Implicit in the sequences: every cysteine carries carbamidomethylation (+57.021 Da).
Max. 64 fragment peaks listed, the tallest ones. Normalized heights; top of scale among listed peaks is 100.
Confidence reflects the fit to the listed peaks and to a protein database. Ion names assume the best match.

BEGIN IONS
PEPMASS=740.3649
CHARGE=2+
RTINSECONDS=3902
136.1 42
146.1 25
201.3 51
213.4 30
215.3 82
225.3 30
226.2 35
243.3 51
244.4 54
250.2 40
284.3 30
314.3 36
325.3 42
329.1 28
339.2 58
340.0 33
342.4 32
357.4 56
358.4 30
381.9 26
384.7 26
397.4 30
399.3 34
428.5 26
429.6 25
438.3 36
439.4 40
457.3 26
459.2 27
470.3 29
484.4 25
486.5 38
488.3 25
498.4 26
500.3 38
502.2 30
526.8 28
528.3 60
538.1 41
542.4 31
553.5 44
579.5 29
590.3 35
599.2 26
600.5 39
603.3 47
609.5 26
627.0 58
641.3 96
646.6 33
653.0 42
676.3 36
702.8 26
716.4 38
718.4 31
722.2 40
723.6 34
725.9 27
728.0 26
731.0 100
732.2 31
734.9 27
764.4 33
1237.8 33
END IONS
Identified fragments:
488.3  y4
603.3  y5
716.4  y6
1237.8  y10
243.3  b2
357.4  b3
764.4  b6
470.3  y4-H2O
225.3  b2-H2O
339.2  b3-H2O
502.2  b4-H2O
215.3  a2
329.1  a3
136.1  Y immonium
Putative peptide: ELNYDELDVELK - 99%
Modified residues: none
Elemental formula: C65H102N14O25
Calculated mass: 1478.7141 Da
Mass error: +0.8 ppm
Intensity explained: 24%
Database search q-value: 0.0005
Protein: Protein PTHB1 (Bbs9, Q811G0)
Location: 375-386
Taxon: Mus musculus
Residues whose order the peaks leave open: E1-L2, Y4-E6, V9-K12

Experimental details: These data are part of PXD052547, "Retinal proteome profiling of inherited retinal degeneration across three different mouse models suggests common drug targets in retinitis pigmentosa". Taxon: Mus musculus. Sample conditions: material: retina; genotype: RhoP23H/WT heterozygous; health: retinitis pigmentosa model (autosomal dominant). The digestion used trypsin. These are HCD spectra acquired on Orbitrap Fusion Lumos. Expect fragment mass errors of up to 0.5 m/z.